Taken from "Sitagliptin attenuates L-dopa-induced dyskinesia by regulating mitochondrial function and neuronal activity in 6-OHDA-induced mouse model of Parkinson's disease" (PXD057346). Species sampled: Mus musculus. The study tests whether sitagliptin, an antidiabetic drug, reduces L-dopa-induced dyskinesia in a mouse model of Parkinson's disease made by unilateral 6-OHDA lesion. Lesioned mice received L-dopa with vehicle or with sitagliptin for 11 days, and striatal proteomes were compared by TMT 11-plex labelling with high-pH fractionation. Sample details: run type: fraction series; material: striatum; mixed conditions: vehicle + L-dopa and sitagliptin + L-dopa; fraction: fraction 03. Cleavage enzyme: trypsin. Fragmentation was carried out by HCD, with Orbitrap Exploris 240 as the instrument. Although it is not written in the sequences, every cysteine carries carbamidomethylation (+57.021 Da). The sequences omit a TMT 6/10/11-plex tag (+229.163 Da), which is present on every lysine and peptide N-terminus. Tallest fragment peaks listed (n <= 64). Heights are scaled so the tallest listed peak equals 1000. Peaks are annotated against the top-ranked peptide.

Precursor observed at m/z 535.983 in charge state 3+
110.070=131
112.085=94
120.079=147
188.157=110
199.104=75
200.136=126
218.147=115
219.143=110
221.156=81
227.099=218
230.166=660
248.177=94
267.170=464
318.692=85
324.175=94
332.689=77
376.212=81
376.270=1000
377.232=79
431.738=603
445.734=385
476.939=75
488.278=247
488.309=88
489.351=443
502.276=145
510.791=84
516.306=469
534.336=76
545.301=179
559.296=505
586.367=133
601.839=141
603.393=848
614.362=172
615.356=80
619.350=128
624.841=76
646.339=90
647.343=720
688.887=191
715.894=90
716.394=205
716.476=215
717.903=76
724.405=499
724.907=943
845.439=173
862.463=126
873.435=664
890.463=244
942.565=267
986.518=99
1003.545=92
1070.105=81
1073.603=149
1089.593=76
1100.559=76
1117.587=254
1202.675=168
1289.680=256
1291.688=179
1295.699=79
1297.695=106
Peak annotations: 376.270 is y1, 489.351 is y2, 603.393 is y3, 716.476 is y4, 942.565 is y6, 1073.603 is y7, 615.356 is y8^2, 377.232 is b1, 267.170 is b2^2, 332.689 is b3^2, 890.463 is b5, 445.734 is b5^2, 1003.545 is b6, 502.276 is b6^2, 1117.587 is b7, 559.296 is b7^2, 586.367 is y3-NH3, 516.306 is b2-NH3, 647.343 is b3-NH3, 324.175 is b3-NH3^2, 873.435 is b5-NH3, 986.518 is b6-NH3, 1100.559 is b7-NH3, 862.463 is a5, 1089.593 is a7, 199.104 is internal PE-CO, 227.099 is internal PE, 112.085 is Imm-R-NH3, 120.079 is Imm-F, 230.166 is whole tag
Plausible peptides:
1. FRMPEINIK | 99%
Chemical formula: C68[13C]8H126N16[15N]2O17S; Calculated mass: 1604.9478 Da; Matched intensity: 60%; Bond coverage: 7 of 8; Source protein: AHNAK nucleoprotein (Ahnak, E9Q616); Location: 4615-4623; Residues whose order the peaks leave open: P4-E5